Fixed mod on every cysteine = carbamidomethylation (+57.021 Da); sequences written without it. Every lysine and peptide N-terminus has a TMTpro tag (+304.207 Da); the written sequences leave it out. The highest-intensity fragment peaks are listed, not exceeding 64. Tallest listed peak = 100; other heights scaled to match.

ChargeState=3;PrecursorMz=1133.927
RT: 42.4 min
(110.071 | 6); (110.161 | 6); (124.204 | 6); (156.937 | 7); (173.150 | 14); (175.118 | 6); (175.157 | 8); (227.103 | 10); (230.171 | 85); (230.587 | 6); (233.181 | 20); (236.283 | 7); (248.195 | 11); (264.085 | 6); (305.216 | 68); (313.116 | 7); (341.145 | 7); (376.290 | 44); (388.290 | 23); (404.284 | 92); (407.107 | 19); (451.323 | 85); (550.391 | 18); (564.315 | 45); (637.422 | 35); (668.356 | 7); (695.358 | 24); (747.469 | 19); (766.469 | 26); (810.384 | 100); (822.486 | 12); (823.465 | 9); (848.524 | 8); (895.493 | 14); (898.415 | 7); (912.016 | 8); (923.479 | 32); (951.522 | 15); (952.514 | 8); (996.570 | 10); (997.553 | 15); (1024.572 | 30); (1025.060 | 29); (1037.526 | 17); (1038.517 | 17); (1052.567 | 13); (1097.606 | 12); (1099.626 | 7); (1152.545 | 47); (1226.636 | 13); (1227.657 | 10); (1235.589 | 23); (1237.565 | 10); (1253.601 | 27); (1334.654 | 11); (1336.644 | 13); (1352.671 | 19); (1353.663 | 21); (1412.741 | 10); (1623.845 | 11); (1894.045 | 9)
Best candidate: VCMDLNDTVPEYKETTEESVK
Estimated confidence: high
Other candidates: none close
Molecular formula: C128[13C]21H242N28[15N]6O50S2 | Calculated monoisotopic mass: 3398.7407 Da | Intensity explained: 67% | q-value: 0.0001 | Measured neutral mass: 3398.759 Da | Residues the ladder does not order: P10-K13
Marked peaks: [(451.323, "y(1)"), (550.391, "y(2)"), (637.422, "y(3)"), (766.469, "y(4)"), (895.493, "y(5)"), (996.570, "y(6)"), (1097.606, "y(7)"), (1226.636, "y(8)"), (1024.572, "y(12)^2+"), (404.284, "b(1)"), (564.315, "b(2)"), (695.358, "b(3)"), (810.384, "b(4)"), (923.479, "b(5)"), (1037.526, "b(6)"), (1152.545, "b(7)"), (1253.601, "b(8)"), (1352.671, "b(9)"), (1235.589, "b(8)-18"), (1334.654, "b(9)-18"), (376.290, "a(1)"), (227.103, "int PE"), (407.107, "int CMD"), (951.522, "int PEYKE"), (1052.567, "int PEYKET"), (305.216, "tag ion"), (1353.663, "b(9) 13C")]

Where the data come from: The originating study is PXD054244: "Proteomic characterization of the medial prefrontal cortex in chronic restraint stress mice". Species: Mus musculus. Experimental condition: material: medial prefrontal cortex. Peptides were generated by digestion with trypsin. The instrument was Orbitrap Fusion Lumos.